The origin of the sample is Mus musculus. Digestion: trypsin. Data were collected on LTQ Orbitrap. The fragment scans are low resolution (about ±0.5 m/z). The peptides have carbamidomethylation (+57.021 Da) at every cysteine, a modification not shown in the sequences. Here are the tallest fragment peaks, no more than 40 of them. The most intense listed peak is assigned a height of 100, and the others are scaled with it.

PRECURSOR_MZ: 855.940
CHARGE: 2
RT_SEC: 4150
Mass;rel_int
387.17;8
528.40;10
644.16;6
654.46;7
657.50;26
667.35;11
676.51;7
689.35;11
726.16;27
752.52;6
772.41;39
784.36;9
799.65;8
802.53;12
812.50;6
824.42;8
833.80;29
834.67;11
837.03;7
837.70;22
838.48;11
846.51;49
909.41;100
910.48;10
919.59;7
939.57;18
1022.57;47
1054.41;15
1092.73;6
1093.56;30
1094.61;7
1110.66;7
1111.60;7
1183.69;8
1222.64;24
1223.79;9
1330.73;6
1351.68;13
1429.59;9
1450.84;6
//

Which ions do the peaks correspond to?
y4 528.40, y5 657.50, y11-H2O 2+ 667.35, y11 2+ 676.51, b6 689.35, y12 2+ 726.16, y6 772.41, b7-H2O 784.36, y13 2+ 799.65, b7 802.53, precursor-H2O 2+ 846.51, y7 909.41, y7 isotope 910.48, b8 939.57, y8 1022.57, b9 1054.41, y9 1093.56, y9 isotope 1094.61, b10 1183.69, y10 1222.64, y10 isotope 1223.79, b11 1330.73, y11 1351.68, b12 1429.59, y12 1450.84

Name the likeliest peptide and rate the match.
LFVEEAIHDEFVTR[+6.0201] (confident)

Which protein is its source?
Mitochondrial 10-formyltetrahydrofolate dehydrogenase (Aldh1l2, Q8K009), residues 734 to 747.

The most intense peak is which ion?
The annotation at m/z 909.41 is y7, which stands for the last 7 residues (HDEFVTR), charge 1+.

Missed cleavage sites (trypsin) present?
None present.